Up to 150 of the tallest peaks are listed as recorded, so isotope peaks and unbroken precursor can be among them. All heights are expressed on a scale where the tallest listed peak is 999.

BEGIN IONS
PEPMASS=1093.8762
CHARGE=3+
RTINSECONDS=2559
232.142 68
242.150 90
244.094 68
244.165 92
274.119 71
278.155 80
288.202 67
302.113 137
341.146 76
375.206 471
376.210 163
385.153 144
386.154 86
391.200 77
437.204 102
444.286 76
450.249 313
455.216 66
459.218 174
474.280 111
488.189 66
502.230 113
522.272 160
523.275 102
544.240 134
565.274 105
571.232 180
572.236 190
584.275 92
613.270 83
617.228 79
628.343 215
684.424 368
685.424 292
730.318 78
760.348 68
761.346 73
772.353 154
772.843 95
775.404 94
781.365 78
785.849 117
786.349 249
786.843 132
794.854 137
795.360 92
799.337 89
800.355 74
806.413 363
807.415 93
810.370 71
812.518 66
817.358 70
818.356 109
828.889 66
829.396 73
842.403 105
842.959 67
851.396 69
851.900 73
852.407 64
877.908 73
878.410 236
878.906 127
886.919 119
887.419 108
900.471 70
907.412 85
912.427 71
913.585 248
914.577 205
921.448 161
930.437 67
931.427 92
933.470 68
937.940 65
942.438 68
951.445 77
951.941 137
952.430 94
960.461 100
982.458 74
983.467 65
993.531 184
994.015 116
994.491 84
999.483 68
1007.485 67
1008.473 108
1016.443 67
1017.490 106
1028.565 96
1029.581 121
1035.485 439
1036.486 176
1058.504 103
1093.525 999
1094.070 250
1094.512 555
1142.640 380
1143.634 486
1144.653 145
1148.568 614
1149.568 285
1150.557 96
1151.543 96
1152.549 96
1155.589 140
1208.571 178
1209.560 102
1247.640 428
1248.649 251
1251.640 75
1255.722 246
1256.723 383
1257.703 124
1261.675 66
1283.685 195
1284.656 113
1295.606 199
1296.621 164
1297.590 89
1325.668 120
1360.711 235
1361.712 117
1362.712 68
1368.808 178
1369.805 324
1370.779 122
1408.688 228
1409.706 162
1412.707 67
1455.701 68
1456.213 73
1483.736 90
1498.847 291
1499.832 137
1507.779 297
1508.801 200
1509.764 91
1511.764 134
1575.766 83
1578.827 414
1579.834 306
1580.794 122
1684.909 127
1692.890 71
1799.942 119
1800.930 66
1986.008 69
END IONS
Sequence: QIETFC(+57.02)GKDESVGHIAFLVLNDAAVDAFGR (90%)
Modifications: carbamidomethylation on C6 | Elemental formula: C145H223N39O46S | Explained intensity: 31% | Cleavages seen: 13 of 29 | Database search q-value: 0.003 | Protein: fumarate reductase (NADH) (M513_05825, A0A085NAE4)
Explained peaks: 232.14 [y2], 242.15 [b2], 450.25 [y4], 455.22 [b4-NH3], 565.27 [y5], 785.85 [b14-H2O(2+)], 786.35 [b14-NH3(2+)], 794.85 [b14(2+)], 795.36 [b14(2+) isotope], 806.41 [y8], 807.42 [y8 isotope], 818.36 [b7-H2O], 842.40 [b15-H2O(2+)], 851.40 [b15(2+)], 851.90 [b15(2+) isotope], 852.41 [b15(2+) 2nd isotope], 877.91 [b16-H2O(2+)], 878.41 [b16-NH3(2+)], 878.91 [b16-NH3(2+) isotope], 886.92 [b16(2+)], 887.42 [b16(2+) isotope], 921.45 [y9], 951.45 [b17-H2O(2+)], 951.94 [b17-NH3(2+)], 960.46 [b17(2+)], 1008.47 [b18-NH3(2+)], 1017.49 [y10-H2O], 1035.49 [y10], 1036.49 [y10 isotope], 1148.57 [y11], 1149.57 [y11 isotope], 1247.64 [y12], 1248.65 [y12 isotope], 1360.71 [y13], 1361.71 [y13 isotope], 1362.71 [y13 2nd isotope], 1507.78 [y14], 1578.83 [y15], 1579.83 [y15 isotope]

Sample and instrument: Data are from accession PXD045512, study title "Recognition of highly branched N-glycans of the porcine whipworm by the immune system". The material is from Trichuris suis. SDS-PAGE band excised, reduced, alkylated, in-gel trypsin digestion; nano-LC on Acclaim PepMap C18 (25 cm) with acetonitrile/formic acid gradient; Q Exactive HF Orbitrap, positive mode, top-10 HCD data-dependent acquisition. Enzyme used for proteolysis: trypsin.